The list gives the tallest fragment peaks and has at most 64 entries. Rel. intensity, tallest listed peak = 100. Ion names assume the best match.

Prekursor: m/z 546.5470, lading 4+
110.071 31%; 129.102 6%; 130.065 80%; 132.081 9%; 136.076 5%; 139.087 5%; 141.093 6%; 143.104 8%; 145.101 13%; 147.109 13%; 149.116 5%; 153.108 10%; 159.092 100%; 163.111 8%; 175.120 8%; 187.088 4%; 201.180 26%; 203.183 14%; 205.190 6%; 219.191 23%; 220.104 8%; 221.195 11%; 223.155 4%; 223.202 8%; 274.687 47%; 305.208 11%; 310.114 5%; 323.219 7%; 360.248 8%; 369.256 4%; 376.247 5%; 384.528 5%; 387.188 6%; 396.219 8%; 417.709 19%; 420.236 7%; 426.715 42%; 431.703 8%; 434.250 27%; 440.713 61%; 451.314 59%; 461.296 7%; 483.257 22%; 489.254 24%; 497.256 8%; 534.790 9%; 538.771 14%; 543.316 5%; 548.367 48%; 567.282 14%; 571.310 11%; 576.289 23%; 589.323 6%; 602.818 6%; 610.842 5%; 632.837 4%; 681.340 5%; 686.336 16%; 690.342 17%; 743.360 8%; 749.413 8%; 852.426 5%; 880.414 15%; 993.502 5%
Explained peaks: y1 (451.314), y2 (548.367), y2++ (274.687), y11++ (749.413), b1 (434.250), b2 (571.310), b3 (686.336), b4 (743.360), b5 (880.414), b5++ (440.713), b6 (993.502), b6++ (497.256), b8++ (576.289), b8+++ (384.528), b9++ (632.837), b5-H2O++ (431.703), b7-H2O++ (538.771), b8-H2O++ (567.282), b10-NH3++ (681.340), a2 (543.316), a5 (852.426), internal-HN[+0.9840]G (310.114), immonium H (110.071), immonium W (159.092), whole tag (305.208)
Putative IDs:
#1 [+304.2054]-EHN[+0.9840]GHITGINWAPK[+304.2054] | high
Molecular formula: C84[13C]14H151N27[15N]2O27
Monoisotopic mass: 2182.1745 Da
Precursor mass error: -7.1 ppm
Matched intensity: 53%
Bonds covered: 10 of 13
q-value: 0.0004
Neutral mass: 2182.159 Da
Residues whose order the peaks leave open: T7-G8, N10-A12

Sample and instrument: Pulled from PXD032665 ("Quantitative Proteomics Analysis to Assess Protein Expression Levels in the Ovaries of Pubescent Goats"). Organism: Capra hircus. Conditions of this sample: strain: Anhui white goat; material: ovary; itraq mix: prepubertal and pubertal ovaries. The protein sample was treated with trypsin for digestion. For these measurements the instrument was Q Exactive HF.